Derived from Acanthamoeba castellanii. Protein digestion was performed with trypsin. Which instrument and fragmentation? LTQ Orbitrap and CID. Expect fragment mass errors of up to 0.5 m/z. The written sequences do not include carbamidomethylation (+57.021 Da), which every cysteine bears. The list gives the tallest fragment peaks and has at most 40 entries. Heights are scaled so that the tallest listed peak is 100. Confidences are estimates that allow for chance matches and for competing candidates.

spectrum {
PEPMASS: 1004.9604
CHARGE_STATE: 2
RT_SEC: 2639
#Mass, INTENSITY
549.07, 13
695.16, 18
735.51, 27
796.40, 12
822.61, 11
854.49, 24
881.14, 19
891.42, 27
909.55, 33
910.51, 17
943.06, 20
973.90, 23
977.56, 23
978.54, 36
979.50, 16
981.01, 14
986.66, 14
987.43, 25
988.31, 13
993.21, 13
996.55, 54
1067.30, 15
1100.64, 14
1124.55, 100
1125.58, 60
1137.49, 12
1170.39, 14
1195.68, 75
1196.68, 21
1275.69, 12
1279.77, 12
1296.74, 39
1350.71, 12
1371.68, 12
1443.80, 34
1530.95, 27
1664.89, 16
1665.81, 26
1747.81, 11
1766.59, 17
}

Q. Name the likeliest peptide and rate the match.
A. IDYSSFTAGASSSDFQTPK, probability 99%

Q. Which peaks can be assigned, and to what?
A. 735.51 -> y6, 796.40 -> b7-H2O, 822.61 -> y7, 909.55 -> y8, 910.51 -> y8 isotope, 978.54 -> y9-H2O, 996.55 -> y9, 1100.64 -> b11, 1124.55 -> y11, 1125.58 -> y11 isotope, 1195.68 -> y12, 1196.68 -> y12 isotope, 1279.77 -> y13-NH3, 1296.74 -> y13, 1371.68 -> b14-H2O, 1443.80 -> y14, 1530.95 -> y15, 1664.89 -> b16, 1747.81 -> b17-H2O

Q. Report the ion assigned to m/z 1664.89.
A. m/z 1664.89 is labelled b16, which refers to the first 16 residues (IDYSSFTAGASSSDFQ), charge 1+.

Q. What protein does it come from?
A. Uncharacterized protein (ACA1_251620, L8H9T1), residues 168 to 186.